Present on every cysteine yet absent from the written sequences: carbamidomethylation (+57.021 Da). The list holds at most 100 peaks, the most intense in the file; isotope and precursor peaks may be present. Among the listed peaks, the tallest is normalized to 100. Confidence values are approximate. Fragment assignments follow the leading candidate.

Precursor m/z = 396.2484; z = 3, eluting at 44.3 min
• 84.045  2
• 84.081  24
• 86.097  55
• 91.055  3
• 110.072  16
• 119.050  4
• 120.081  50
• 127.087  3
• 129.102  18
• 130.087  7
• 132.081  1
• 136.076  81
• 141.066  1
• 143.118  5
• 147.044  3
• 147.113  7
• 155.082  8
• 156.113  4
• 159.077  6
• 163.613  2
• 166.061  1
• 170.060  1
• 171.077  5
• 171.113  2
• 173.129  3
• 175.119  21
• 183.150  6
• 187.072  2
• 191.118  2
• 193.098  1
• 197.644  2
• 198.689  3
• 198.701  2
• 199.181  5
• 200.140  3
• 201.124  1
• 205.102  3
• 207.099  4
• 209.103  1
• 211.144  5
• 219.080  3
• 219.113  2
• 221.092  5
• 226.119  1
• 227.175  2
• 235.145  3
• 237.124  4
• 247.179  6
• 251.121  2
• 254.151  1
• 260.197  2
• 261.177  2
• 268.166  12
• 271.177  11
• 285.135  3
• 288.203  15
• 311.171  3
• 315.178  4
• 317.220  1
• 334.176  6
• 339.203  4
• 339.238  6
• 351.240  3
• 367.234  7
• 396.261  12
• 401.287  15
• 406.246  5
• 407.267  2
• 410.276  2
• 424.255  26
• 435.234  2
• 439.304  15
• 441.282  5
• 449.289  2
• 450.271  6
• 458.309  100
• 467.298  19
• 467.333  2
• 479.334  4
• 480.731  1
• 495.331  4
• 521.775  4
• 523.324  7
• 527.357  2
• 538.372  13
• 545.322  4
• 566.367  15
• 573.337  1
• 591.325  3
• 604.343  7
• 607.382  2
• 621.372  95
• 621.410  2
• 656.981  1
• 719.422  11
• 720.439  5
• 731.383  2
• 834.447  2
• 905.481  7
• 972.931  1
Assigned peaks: {"175.119": "y1", "288.203": "y2", "401.287": "y3", "458.309": "y4", "621.372": "y5", "720.439": "y6", "200.140": "b2", "467.298": "b5", "566.367": "b6", "450.271": "b9²⁺", "271.177": "y2-NH3", "441.282": "y4-NH3", "604.343": "y5-NH3", "120.081": "b3-H2O²⁺", "449.289": "b5-H2O", "439.304": "a5", "538.372": "a6", "127.087": "internal GP-CO", "143.118": "internal GL-CO", "155.082": "internal GP", "171.113": "internal GL", "183.150": "internal PL-CO", "193.098": "internal YG-CO", "199.181": "internal LI-CO", "211.144": "internal PL", "221.092": "internal YG", "227.175": "internal LI", "268.166": "internal GPL", "334.176": "internal YGL", "367.234": "internal GPLV", "396.261": "internal KGPL", "84.081": "imm K-NH3", "86.097": "imm L/I", "136.076": "imm Y"}
Match: AKGPLVYGLIR
Estimated probability: 99%
Close rivals: n/a
Modifications: none
Chemical formula: C56H95N15O13
Monoisotopic mass: 1185.7234 Da
Bond coverage: 7 of 10
Measured neutral mass: 1185.723 Da

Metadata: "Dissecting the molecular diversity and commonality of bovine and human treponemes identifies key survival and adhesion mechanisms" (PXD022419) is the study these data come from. The sample: organism: Treponema phagedenis; material: cell pellet. The digest was prepared with trypsin. MS used: Q Exactive.